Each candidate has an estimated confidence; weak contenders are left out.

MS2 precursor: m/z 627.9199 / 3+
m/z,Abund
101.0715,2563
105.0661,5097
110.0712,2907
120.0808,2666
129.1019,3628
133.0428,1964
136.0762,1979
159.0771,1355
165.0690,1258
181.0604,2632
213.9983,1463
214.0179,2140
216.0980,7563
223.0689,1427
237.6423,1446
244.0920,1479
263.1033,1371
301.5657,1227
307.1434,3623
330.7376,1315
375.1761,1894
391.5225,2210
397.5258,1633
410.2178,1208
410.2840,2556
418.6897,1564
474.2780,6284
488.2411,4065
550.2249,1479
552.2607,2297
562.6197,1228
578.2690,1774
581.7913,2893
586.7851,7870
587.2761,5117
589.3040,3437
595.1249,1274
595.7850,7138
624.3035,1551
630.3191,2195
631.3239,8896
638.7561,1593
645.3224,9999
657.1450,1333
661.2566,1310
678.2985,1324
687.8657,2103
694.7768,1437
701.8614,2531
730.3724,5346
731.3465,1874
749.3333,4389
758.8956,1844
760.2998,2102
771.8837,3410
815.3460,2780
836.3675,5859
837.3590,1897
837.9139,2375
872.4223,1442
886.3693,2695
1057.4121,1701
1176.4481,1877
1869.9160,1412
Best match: SQFDQTC[Carbamidomethyl]EAHQNEC[Carbamidomethyl]K 0.99
Modified residues: carbamidomethylation on C7 and carbamidomethylation on C14; Chemical formula: C74H112N24O30S2; Calculated monoisotopic mass: 1880.7418 Da; Precursor error: -2.1 ppm; Share of listed intensity explained: 19%; Bonds covered: 6 of 14; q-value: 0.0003; From protein: Rootletin-like coiled-coil domain-containing protein (DPMN_119769, A0A9D4GJU7); Position in protein: 1032-1046; Residues the ladder does not order: S1-Q2, D4-Q5, T6-A9, H10-Q11, N12-E13, C14-K15
Marked peaks: 101.0715 -> imm. Q, 110.0712 -> imm. H, 120.0808 -> imm. F, 129.1019 -> y1-H2O, 133.0428 -> imm. C(cam), 216.0980 -> b2, 307.1434 -> y2, 550.2249 -> y4, 638.7561 -> y10 2+, 661.2566 -> y5-NH3, 760.2998 -> y12 2+, 815.3460 -> y6

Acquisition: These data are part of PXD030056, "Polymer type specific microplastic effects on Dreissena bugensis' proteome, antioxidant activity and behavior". Taxonomy: Dreissena rostriformis bugensis. Conditions of this sample: material: digestive gland. The protease here was trypsin. Mass spectrometer: Q Exactive HF-X.